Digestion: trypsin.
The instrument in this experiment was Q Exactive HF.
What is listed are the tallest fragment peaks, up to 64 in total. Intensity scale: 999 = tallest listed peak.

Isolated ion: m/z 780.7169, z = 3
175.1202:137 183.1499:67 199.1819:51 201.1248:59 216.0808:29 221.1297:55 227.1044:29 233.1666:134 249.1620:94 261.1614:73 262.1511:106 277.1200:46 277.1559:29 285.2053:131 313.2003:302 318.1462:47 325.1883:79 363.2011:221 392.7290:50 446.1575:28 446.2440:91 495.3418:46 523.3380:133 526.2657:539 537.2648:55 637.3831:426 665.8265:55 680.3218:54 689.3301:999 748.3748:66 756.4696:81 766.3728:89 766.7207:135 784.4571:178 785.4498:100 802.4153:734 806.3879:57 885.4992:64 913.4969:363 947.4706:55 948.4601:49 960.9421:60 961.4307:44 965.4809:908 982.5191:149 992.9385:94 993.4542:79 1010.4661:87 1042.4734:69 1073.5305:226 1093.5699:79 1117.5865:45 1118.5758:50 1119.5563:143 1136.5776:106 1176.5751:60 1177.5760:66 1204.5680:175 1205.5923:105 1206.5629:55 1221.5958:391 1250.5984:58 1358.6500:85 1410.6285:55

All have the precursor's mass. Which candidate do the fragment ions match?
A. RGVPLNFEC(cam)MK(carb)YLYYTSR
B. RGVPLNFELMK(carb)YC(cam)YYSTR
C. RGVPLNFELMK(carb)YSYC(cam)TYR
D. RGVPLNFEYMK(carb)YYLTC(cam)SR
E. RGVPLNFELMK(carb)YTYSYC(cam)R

It's A: RGVPLNFEC(cam)MK(carb)YLYYTSR. Matches among the b and y ions: 17 for A, 10 for B, 7 for C, 8 for D and 7 for E.

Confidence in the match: highly likely
Annotation: 689.3301 y5, 965.4809 y7, 802.4153 y6, 526.2657 y4, 637.3831 b6, 913.4969 b8, 313.2003 b3, 1073.5305 b9, 363.2011 y3, 784.4571 b7, 1204.5680 b10, 1119.5563 y8-NH3, 175.1202 y1, 523.3380 b5, 285.2053 a3, 1136.5776 y8, 262.1511 y2, 249.1620 int(YL-CO), 1358.6500 b11-NH3, 325.1883 int(PLN), 1177.5760 a10 M+1, 885.4992 a8, 1176.5751 a10, 1250.5984 y9-NH3, 1410.6285 y10-NH3, 537.2648 b9++, 947.4706 y7-H2O, 392.7290 b7++, 1118.5758 y8-H2O, 948.4601 y7-NH3, 277.1200 int(FE), 495.3418 a5, 277.1559 int(YL)